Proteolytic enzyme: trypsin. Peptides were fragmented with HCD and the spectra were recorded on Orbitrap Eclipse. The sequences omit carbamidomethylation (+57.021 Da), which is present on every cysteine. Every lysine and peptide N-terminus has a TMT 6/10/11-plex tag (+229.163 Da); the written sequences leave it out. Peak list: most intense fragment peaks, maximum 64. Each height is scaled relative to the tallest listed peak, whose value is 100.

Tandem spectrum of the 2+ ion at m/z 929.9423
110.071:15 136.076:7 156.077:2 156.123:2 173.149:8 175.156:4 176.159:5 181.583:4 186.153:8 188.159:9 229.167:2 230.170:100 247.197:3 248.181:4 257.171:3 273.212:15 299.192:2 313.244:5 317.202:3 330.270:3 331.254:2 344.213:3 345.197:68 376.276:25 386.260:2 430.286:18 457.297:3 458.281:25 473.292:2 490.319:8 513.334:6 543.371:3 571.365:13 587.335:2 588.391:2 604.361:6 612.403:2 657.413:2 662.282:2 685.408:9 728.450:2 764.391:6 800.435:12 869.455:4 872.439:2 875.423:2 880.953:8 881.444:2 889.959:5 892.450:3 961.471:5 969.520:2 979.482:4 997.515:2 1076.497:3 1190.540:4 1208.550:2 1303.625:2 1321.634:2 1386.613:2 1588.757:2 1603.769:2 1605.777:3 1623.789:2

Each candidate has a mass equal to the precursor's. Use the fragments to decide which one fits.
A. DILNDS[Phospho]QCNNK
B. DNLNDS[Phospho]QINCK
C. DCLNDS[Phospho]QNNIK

A, namely DILNDS[Phospho]QCNNK.

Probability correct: 0.99
What each peak is:
376.276 y1
490.319 y2
604.361 y3
764.391 y4
892.450 y5
345.197 b1
458.281 b2
571.365 b3
685.408 b4
800.435 b5
473.292 y2-NH3
587.335 y3-NH3
875.423 y5-NH3
961.471 y6-H3PO4
1076.497 y7-H3PO4
1190.540 y8-H3PO4
1303.625 y9-H3PO4
869.455 b6-H3PO4
997.515 b7-H3PO4
317.202 a1
430.286 a2
543.371 a3
657.413 a4
880.953 prec-H3PO4++
230.170 cleaved tag